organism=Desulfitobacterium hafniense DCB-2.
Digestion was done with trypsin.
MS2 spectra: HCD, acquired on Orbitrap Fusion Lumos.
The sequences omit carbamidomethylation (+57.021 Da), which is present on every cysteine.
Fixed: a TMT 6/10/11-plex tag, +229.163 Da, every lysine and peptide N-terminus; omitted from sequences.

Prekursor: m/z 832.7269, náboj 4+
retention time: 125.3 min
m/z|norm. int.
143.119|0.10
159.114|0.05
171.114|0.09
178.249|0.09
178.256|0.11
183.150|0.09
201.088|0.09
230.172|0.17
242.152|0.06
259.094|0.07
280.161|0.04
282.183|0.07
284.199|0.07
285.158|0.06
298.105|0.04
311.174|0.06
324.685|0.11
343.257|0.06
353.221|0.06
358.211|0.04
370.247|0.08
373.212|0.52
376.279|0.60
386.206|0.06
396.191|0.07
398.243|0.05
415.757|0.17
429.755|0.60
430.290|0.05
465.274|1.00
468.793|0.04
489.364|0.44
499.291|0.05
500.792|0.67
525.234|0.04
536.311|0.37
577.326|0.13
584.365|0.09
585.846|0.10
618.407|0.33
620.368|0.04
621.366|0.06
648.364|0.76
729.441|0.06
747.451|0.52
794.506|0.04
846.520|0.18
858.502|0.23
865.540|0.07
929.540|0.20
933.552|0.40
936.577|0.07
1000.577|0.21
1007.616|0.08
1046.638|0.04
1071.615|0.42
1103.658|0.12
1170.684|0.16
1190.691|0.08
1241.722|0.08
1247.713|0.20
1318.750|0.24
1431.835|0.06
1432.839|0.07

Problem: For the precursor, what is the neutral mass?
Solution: That works out to 3326.878 Da: (m/z − 1.00728) × 4.

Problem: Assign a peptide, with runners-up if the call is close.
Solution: ISM[Oxidation]APLAAAVAEEGGIGLIAGSGLSVEELK, probability 0.99

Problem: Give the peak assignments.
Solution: [(648.364, "b4"), (376.279, "y1"), (747.451, "y4"), (489.364, "y2"), (1071.615, "b9"), (933.552, "y6"), (618.407, "y3"), (1318.750, "y11"), (858.502, "b6"), (1000.577, "b8"), (929.540, "b7"), (1247.713, "y10"), (846.520, "y5"), (230.172, "whole tag"), (1170.684, "b10"), (577.326, "b3"), (1103.658, "y8"), (143.119, "internal AV-CO"), (584.365, "b4-CH4SO"), (201.088, "internal AE"), (171.114, "internal AV"), (1190.691, "y9"), (1007.616, "b9-CH4SO"), (1241.722, "b11"), (1432.839, "y12 iso1"), (284.199, "internal IGL"), (282.183, "internal APL"), (936.577, "b8-CH4SO"), (259.094, "internal EE"), (865.540, "b7-CH4SO"), (343.257, "b1"), (353.221, "internal APLA"), (285.158, "internal GGIG"), (242.152, "internal AAV"), (1431.835, "y12"), (729.441, "y4-H2O"), (430.290, "b2"), (1046.638, "y7"), (620.368, "a4"), (794.506, "b6-CH4SO")]

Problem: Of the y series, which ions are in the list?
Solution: y1, y2, y3, y4, y5, y6, y7, y8, y9, y10, y11 and y12.